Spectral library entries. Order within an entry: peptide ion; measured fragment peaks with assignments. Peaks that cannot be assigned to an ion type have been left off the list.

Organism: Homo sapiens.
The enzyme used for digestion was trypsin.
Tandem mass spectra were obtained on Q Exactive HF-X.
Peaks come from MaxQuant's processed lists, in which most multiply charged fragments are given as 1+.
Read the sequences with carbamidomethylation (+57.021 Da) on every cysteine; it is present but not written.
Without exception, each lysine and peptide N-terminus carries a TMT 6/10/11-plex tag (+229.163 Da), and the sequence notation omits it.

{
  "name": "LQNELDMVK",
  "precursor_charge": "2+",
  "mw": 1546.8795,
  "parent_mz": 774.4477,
  "moz": [102.055,230.171,315.260,343.255,376.277,471.314,475.346,557.363,585.357,606.387,686.407,714.401,721.413,827.485,834.499,942.513,963.543,1073.554,1077.583,1078.595,1172.621,1188.625,1205.644,1547.891],
  "rel_int": [3,100,17,23,34,12,9,3,6,22,5,11,8,4,5,25,2,9,4,5,5,4,3,48],
  "annotation": ["E immonium","intact tag","a1","b1","y1","b2","y2","a3","b3","y3","a4","b4","y4","b5","y5","b6","y6","b7","y7","y7 isotope","b8","y8-NH3","y8","p"]
}
Match probability: 0.99

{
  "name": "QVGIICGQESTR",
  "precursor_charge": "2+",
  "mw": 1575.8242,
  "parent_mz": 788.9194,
  "moz": [101.071,112.087,133.043,158.093,175.119,186.088,189.087,218.060,230.171,258.109,259.141,274.123,276.167,330.235,346.119,346.173,358.230,363.199,429.303,457.298,475.162,492.242,514.320,599.409,627.404,677.323,740.489,779.915,820.327,837.354,872.525,900.520,950.438,957.542,1063.523,1085.601,1120.545,1214.642,1219.612,1576.835],
  "rel_int": [2,2,3,5,16,2,2,1,37,2,3,2,3,17,5,3,43,12,5,11,3,2,15,6,22,5,14,2,2,6,2,5,9,3,3,3,23,3,20,100],
  "annotation": ["Q immonium","R-NH3 immonium","C(cam) immonium","y1-NH3","y1","internal-GQ","internal-ST","internal-CG","intact tag","internal-QE","y2-NH3","internal-IC","y2","a1","internal-CGQ","y3-NH3","b1","y3","a2","b2","internal-CGQE","y4","b3","a4","b4","y6","b5","p-H2O++","y7-NH3","y7","a6","b6","y8","b7","y9","b8","y10","b9","y11","p"]
}
Match probability: 0.99

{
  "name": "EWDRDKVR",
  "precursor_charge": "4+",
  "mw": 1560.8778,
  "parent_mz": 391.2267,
  "moz": [102.055,112.087,158.093,159.092,175.119,230.171,274.188,301.530,331.219,359.214,443.279,466.228,500.791,517.299,545.294,631.447,660.321,746.475,1288.705],
  "rel_int": [11,12,13,32,59,100,9,14,16,36,6,9,12,37,9,30,22,26,13],
  "annotation": ["E immonium","R-NH3 immonium","y1-NH3","W immonium","y1","intact tag","y2","y5+++","a1","b1","y5-NH3++","b5++","y6-NH3++","a2","b2","y3","b3","y4","b6"]
}
Match probability: 0.99